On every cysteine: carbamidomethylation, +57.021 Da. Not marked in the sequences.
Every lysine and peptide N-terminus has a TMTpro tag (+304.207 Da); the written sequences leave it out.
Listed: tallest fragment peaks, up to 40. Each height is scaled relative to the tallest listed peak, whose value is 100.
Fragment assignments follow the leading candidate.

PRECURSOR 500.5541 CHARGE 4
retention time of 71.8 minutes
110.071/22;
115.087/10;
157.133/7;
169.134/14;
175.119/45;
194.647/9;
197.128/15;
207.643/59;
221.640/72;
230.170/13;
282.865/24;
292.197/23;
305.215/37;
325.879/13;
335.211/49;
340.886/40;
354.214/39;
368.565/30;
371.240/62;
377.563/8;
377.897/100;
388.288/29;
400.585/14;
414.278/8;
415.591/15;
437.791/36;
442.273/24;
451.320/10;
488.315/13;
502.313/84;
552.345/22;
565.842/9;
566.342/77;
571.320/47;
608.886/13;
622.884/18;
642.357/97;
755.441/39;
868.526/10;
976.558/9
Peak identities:
y1	175.119
y3	371.240
y5	571.320
y6	642.357
y7	755.441
y8	868.526
b1	442.273
b1(2+)	221.640
b2(2+)	437.791
b2(3+)	292.197
b3(2+)	502.313
b3(3+)	335.211
b4(2+)	566.342
b4(3+)	377.897
b5(2+)	622.884
b5(3+)	415.591
y3-NH3	354.214
a1	414.278
int. PV-CO	169.134
int. PV	197.128
imm. H	110.071
tag ion	305.215
Plausible peptides:
1. HKEQLLAAEPVR (99%)
Molecular formula: C77[13C]14H153N21[15N]4O24
Theoretical neutral mass: 1998.1871 Da
Precursor mass error: +0.1 ppm
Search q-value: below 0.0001
Source protein: UBX domain-containing protein 6 (UBXN6, Q9BZV1)
Position in protein: 256-267

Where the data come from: Source species: Homo sapiens. Digested with trypsin. Run on Orbitrap Exploris 480, fragmented with HCD.